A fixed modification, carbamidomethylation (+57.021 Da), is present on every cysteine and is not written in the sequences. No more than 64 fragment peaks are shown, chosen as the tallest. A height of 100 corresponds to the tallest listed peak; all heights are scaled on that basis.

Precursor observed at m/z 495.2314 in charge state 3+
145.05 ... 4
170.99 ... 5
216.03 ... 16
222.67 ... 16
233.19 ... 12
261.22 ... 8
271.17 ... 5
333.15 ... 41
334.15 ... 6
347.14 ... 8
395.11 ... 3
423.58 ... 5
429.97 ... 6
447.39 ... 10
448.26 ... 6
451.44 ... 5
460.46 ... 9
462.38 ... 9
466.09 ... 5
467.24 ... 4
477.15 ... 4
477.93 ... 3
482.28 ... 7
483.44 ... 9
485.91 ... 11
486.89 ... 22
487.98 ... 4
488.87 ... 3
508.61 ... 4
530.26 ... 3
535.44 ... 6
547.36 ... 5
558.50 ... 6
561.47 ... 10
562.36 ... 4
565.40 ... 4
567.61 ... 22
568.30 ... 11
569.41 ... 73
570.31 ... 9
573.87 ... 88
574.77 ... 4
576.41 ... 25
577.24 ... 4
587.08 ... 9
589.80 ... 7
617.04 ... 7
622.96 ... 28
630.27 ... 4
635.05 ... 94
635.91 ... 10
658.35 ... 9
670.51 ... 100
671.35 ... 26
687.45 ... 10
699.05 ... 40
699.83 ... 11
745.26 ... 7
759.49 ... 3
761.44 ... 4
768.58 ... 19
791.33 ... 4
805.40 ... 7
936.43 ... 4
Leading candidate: SGAMFAKDDLDWK (confidence 99%)
Formula: C66H98N16O21S; From protein: Crossover junction endonuclease MUS81-like HHH domain-containing protein (CHLRE_09g388726v5, A0A2K3DDZ0); Protein's organism: Chlamydomonas reinhardtii; Precursor neutral mass: 1482.672 Da; Residues the ladder does not order: F5-A6, L10-D11, W12-K13
Identified fragments:
y2 +WK: 333.15
y4 +LD: 561.47
y6 +DD: 791.33
y7(2+) +K: 460.46
y9(2+) +FA: 569.41
y10(2+) +M: 635.05
y11(2+) +A: 670.51
y11(3+): 447.39
y12(2+) +G: 699.05
b2 +SG: 145.05
b3 +A: 216.03
b6 +MFA: 565.40
b9(2+) +KDD: 462.38
b11(2+) +LD: 576.41
y5-H2O: 658.35
y8-H2O(2+): 486.89
b4 or b7(2+): 347.14
y4 isotope: 562.36

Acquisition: Source organism: Chlamydomonas reinhardtii. Experimental condition: run type: fraction series; strain: UTEX 2337 (cell wall-less); material: whole cells; extract: nuclear extract (CelLytic PN kit); method: size exclusion fractionation (BioSep-SEC-s4000), Orbitrap Fusion; fraction: 34. The proteins were cleaved with trypsin. Fragment m/z values are accurate only to about 0.5.